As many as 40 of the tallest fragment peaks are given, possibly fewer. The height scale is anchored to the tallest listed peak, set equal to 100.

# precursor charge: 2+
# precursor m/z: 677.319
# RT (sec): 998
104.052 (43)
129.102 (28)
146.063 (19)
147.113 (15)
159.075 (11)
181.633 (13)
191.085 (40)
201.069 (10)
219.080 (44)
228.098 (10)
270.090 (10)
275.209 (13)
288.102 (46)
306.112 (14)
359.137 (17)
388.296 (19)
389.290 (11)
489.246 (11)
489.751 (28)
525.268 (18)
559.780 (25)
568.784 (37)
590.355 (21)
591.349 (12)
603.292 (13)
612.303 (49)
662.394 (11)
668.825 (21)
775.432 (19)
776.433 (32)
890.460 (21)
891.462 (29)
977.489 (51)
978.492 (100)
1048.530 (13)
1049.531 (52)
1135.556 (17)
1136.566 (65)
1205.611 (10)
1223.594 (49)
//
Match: MSSASDNASDLKK
P(correct): 99%
PTMs: none
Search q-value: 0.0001
Order taken from the database: M1-S2, N7-A8, S9-D10
Peak labels:
immonium M 104.052
y1-H2O 129.102
y1 147.113
internal SA 159.075
a2 191.085
b2-H2O 201.069
b2 219.080
y2 275.209
b3-H2O 288.102
b3 306.112
b4-H2O 359.137
y3 388.296
y9++ 489.246
y5 590.355
y12-NH3++ 603.292
y7 775.432
y8 890.460
y9 977.489
y10 1048.530
y11 1135.556

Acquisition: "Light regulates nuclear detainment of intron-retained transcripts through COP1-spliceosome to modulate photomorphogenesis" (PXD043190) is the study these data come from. Sample source (organism): Arabidopsis thaliana. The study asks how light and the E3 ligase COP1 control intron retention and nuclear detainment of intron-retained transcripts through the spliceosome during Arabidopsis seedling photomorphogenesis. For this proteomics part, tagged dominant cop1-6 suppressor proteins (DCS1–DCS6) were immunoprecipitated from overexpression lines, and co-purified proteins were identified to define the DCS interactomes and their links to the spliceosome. Conditions of this sample: genotype: DCS3 overexpression (HA tag); treatment: immunoprecipitation bait DCS3 (HA tag). Digestion was done with trypsin. Mass spectrometer Orbitrap Fusion, fragmentation HCD.